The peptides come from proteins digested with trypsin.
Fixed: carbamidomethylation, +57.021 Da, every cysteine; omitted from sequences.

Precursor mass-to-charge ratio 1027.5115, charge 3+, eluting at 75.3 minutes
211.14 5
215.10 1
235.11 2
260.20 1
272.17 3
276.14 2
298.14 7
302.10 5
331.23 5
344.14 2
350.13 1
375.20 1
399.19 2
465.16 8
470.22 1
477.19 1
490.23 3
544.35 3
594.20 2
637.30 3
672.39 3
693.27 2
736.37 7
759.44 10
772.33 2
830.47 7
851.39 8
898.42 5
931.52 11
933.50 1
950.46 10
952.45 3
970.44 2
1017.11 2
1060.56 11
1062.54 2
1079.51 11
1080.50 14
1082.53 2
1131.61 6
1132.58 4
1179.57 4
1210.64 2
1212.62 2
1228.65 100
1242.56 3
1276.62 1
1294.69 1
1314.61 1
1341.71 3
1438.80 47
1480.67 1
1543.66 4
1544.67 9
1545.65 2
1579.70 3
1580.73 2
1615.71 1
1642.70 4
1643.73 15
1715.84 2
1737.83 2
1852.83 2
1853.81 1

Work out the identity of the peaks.
260.20 is y2+ +LK, 331.23 is y3+ +A, 544.35 is y5+ +NV, 759.44 is y7+ +SQ, 830.47 is y8+ +A, 931.52 is y9+ +T, 1060.56 is y10+ +E, 1131.61 is y11+ +A, 1228.65 is y12+ +P, 1438.80 is y14+ +PL, 276.14 is b2+ +M(ox)K, 375.20 is b3+ +V, 490.23 is b4+ +D, 637.30 is b5+ +F, 736.37 is b6+ +V, 851.39 is b7+ +D, 950.46 is b8+ +V, 1079.51 is b9+ +E, 1242.56 is b10+ +Y, 1543.66 is b13+ +ADD, 772.33 is b13++, 1210.64 is y12-H2O+, 215.10 is int VD, 235.11 is int YA, 298.14 is int PAE, 302.10 is int ADD, 344.14 is int DVE, 350.13 is int YAD, 399.19 is int PAET, 465.16 is int YADD, 470.22 is int PAETA

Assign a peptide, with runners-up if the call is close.
- M(ox)KVDFVDVEYADDVPLPAETASQNVALK | 99%

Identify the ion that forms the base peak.
m/z 1228.65 = y12+; the last 12 residues (PAETASQNVALK), charge 1+.